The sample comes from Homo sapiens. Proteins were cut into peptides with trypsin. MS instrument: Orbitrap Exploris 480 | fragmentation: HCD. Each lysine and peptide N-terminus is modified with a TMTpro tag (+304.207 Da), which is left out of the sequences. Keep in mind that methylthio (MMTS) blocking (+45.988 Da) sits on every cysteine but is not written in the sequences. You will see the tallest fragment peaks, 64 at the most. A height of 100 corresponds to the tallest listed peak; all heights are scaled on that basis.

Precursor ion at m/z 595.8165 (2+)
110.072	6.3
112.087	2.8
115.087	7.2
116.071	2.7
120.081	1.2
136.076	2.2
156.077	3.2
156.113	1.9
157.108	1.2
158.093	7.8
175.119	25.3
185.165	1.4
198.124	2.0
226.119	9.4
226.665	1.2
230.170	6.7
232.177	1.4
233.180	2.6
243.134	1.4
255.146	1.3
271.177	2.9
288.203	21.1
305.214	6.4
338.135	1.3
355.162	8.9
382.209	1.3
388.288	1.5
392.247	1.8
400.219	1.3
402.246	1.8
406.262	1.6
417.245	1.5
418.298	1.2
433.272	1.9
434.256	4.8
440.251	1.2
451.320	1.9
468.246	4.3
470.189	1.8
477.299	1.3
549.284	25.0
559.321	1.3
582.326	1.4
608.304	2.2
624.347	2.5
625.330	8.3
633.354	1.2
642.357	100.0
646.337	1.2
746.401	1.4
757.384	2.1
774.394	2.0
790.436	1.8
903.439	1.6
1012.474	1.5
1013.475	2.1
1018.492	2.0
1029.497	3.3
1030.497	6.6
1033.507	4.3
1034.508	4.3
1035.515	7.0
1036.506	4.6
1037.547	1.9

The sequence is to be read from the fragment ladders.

Neutral precursor mass: 1189.618 Da, from m/z 595.8165 at charge 2+.

y series, read from the C-terminus, beginning at water plus a proton (19.018):
y1 175.119: +156.101 = R
y2 288.203: +113.084 = L/I
y3 417.245: +129.042 = E
y5 642.357: +225.112 = possibly P + Q (order not shown)
y6 757.384: +115.027 = D
Between the last y ion and the whole peptide (MH+): 433.24 = E with the terminal +304.21

Beginning at a proton (1.007), read the b ions from the N-terminus:
b1 434.256: +433.249 = E with the terminal +304.21
b2 549.284: +115.028 = D
b3 646.337: +97.053 = P
b4 774.394: +128.057 = Q
b5 903.439: +129.045 = E
The whole peptide (MH+ - H2O) lies 269.18 above the last b ion, matching possibly L/I + R (order not shown)

Peptide matched to the spectrum: EDPQELR, computed mass 1189.626 Da. Telling L from I takes more than these masses.

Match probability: 0.99
Fragment ions: y1 175.12, y2 288.20, y3 417.25, y5 642.36, y6 757.38, b1 434.26, b2 549.28, b3 646.34, b4 774.39, b5 903.44, y1-H2O 157.11, y1-NH3 158.09, y2-NH3 271.18, y3-NH3 400.22, y5-H2O 624.35, y5-NH3 625.33, a1 406.26, a4 746.40, int(PQ-CO) 198.12, int(PQ) 226.12, int(EL) 243.13, int(PQE) 355.16, int(PQEL) 468.25, int(DPQE) 470.19, imm(R-NH3) 112.09, cleaved tag 305.21